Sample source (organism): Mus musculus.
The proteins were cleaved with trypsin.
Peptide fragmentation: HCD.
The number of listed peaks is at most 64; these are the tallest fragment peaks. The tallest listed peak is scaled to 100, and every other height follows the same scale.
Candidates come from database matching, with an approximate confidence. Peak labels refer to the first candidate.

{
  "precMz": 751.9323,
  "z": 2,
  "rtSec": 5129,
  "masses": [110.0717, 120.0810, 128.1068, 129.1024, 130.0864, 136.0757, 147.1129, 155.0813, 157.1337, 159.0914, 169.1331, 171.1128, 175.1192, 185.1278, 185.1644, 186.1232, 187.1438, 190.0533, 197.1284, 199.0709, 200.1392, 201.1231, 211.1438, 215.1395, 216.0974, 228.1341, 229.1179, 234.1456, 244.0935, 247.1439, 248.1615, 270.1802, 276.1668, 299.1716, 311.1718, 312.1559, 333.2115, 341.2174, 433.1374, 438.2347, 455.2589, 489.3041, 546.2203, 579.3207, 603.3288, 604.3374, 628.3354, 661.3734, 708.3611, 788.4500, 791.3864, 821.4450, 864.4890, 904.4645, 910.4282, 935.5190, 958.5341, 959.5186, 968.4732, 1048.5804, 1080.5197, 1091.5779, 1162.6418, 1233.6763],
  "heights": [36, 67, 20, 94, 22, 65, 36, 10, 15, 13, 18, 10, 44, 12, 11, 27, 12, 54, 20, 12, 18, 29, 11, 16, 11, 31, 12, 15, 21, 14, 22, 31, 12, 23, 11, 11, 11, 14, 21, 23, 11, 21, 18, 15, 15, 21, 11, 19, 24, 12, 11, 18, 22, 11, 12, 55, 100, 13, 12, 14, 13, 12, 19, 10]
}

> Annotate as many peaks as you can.
147.1129 [y1 +K], 234.1456 [y2 +S], 333.2115 [y3 +V], 489.3041 [y5 +GV], 604.3374 [y6 +D], 864.4890 [y8 +LF], 935.5190 [y9 +A], 1162.6418 [y11 +NI], 1233.6763 [y12 +A], 270.1802 [b3 +GVI], 341.2174 [b4 +A], 455.2589 [b5 +N], 130.0864 [y1-NH3], 438.2347 [b5-NH3], 129.1024 [a2], 299.1716 [int. IAN], 120.0810 [imm. F]

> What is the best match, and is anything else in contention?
{"GVIANIALFDGVVSK": "high, 99%"}

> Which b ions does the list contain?
b3, b4 and b5.

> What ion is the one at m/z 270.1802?
At m/z 270.1802: b3, corresponding to the first 3 residues (GVI), charge 1+.

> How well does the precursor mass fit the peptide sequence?
Expected m/z 751.9325; deviation -0.3 ppm.